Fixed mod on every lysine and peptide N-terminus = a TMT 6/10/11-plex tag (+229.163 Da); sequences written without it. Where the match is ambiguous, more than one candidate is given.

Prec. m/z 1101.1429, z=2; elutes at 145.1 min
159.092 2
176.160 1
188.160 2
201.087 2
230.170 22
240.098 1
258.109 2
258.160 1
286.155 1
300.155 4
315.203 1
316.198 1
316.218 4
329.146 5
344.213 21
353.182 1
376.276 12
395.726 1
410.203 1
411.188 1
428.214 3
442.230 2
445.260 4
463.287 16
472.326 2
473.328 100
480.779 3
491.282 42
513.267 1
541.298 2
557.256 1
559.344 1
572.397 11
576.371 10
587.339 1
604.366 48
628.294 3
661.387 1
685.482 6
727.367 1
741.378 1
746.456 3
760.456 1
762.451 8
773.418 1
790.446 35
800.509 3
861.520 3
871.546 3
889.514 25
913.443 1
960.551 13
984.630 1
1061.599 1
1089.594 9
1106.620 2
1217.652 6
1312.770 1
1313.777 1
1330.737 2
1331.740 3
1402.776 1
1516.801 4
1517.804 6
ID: NFIWVAEQLADIVPK [confident]
Formula: C99[13C]8H167N21[15N]2O26
Monoisotopic mass: 2200.2662 Da
Mass error: +2.3 ppm
Share of listed intensity explained: 92%
Bonds covered: 14 of 14
Protein: Bifunctional phosphoribosylaminoimidazole carboxylase/phosphoribosylaminoimidazole succinocarboxamide synthetase (Paics, Q9I7S8)
Organism: Drosophila melanogaster
Neutral mass: 2200.271 Da
Order not shown by the fragments: none
Peak assignments:
| m/z | ion |
|---|---|
| 159.092 | immonium W |
| 201.087 | int. AE |
| 230.170 | cleaved tag |
| 240.098 | int. EQ-H2O |
| 258.109 | int. EQ |
| 258.160 | int. WV-CO |
| 286.155 | int. WV |
| 300.155 | int. VAE |
| 316.218 | a(1) |
| 329.146 | int. AEQ |
| 344.213 | b(1) |
| 376.276 | y(1) |
| 428.214 | int. VAEQ |
| 442.230 | int. AEQL |
| 463.287 | a(2) |
| 473.328 | y(2) |
| 491.282 | b(2) |
| 572.397 | y(3) |
| 576.371 | a(3) |
| 587.339 | b(3)-NH3 |
| 604.366 | b(3) |
| 685.482 | y(4) |
| 762.451 | a(4) |
| 773.418 | b(4)-NH3 |
| 790.446 | b(4) |
| 800.509 | y(5) |
| 861.520 | a(5) |
| 871.546 | y(6) |
| 889.514 | b(5) |
| 960.551 | b(6) |
| 984.630 | y(7) |
| 1061.599 | a(7) |
| 1089.594 | b(7) |
| 1217.652 | b(8) |
| 1312.770 | y(10) |
| 1313.777 | y(10) iso1 |
| 1330.737 | b(9) |
| 1331.740 | b(9) iso1 |
| 1516.801 | b(11) |
| 1517.804 | b(11) iso1 |

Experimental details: The sample was obtained from Drosophila melanogaster. The sample: run type: fraction series; strain: w1118; material: thorax (skeletal muscle), male; mixed conditions: age 1 week and 8 weeks; fraction: 14. Enzyme used for proteolysis: trypsin. Tandem mass spectra were obtained on Orbitrap Fusion by means of HCD fragmentation.